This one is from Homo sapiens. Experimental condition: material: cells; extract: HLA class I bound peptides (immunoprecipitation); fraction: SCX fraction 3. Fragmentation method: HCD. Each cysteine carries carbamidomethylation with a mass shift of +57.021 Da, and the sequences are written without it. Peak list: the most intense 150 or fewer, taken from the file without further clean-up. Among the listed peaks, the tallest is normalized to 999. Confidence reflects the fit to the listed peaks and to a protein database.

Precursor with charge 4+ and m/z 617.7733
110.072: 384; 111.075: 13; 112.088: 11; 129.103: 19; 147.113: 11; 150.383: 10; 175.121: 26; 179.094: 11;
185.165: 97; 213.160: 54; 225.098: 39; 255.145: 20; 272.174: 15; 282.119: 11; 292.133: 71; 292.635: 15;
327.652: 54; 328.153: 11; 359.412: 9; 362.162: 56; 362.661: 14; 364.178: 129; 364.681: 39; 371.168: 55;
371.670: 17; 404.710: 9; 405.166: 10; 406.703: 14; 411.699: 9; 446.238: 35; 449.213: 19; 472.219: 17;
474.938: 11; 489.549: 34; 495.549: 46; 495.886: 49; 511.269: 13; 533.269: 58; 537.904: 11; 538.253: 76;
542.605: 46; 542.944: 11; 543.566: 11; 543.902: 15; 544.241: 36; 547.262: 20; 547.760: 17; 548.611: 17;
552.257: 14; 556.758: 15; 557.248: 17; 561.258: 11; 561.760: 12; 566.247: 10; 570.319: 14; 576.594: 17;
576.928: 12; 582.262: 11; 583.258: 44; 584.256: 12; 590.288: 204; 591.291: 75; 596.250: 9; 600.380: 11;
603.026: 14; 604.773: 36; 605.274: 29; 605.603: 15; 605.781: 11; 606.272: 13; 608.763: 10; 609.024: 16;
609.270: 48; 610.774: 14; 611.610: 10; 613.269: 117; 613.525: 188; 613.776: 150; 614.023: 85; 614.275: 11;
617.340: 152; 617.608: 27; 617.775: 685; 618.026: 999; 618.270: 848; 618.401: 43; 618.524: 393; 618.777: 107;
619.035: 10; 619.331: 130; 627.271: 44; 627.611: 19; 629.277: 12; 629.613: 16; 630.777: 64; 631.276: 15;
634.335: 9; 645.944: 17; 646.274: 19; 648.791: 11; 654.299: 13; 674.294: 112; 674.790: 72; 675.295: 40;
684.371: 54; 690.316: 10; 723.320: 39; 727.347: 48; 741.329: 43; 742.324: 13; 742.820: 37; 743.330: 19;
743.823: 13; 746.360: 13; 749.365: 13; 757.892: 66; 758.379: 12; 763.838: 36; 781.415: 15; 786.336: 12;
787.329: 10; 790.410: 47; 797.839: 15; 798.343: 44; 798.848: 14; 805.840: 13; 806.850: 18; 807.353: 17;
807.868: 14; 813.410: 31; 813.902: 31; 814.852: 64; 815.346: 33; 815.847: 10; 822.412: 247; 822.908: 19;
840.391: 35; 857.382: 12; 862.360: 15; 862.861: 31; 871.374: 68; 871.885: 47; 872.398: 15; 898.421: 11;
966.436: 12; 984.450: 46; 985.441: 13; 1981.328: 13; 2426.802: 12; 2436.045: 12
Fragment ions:
175.121 y1
272.174 y2
446.238 y4
533.269 y5
590.288 y6
727.347 y7
364.178 y7^2+
472.219 y9^2+
630.777 y12^2+
674.294 y13^2+
742.820 y14^2+
495.549 y14^3+
786.336 y15^2+
814.852 y16^2+
543.566 y16^3+
576.594 y17^3+
629.277 y19^3+
583.258 b5
292.133 b5^2+
654.299 b6
327.652 b6^2+
741.329 b7
371.168 b7^2+
840.391 b8
449.213 b9^2+
984.450 b10
561.258 b11^2+
604.773 b12^2+
806.850 b16^2+
871.374 b17^2+
645.944 b19^3+
255.145 y2-NH3
805.840 y16-H2O^2+
723.320 b7-H2O
362.162 b7-H2O^2+
411.699 b8-H2O^2+
966.436 b10-H2O
552.257 b11-H2O^2+
797.839 b16-H2O^2+
798.343 b16-NH3^2+
862.360 b17-H2O^2+
862.861 b17-NH3^2+
613.269 p-H2O^4+
613.525 p-NH3^4+
617.775 p^4+
225.098 internal-SH
282.119 internal-GSH
110.072 immonium H
112.088 immonium R-NH3
111.075 immonium H isotope
292.635 b5^2+ isotope
328.153 b6^2+ isotope
362.661 b7-H2O^2+ isotope
364.681 y7^2+ isotope
371.670 b7^2+ isotope
495.886 y14^3+ isotope
543.902 y16^3+ isotope
561.760 b11^2+ isotope
576.928 y17^3+ isotope
591.291 y6 isotope
605.274 b12^2+ isotope
605.781 b12^2+ 2nd isotope
613.776 p-NH3^4+ isotope
614.023 p-NH3^4+ 2nd isotope
614.275 p-NH3^4+ 3rd isotope
618.026 p^4+ isotope
629.613 y19^3+ isotope
631.276 y12^2+ isotope
646.274 b19^3+ isotope
674.790 y13^2+ isotope
675.295 y13^2+ 2nd isotope
798.848 b16-NH3^2+ isotope
807.353 b16^2+ isotope
815.346 y16^2+ isotope
815.847 y16^2+ 2nd isotope
Top hit: RSHSDASVGSHSSTESEHGSSSPR
Match confidence: firm, 99%
Mods: none | Formula: C95H150N36O42 | Source protein: Dynamin-binding protein (DNMBP, Q6XZF7) | Precursor neutral mass: 2467.064 Da | Residues whose order the peaks leave open: R1-D5, S13-E15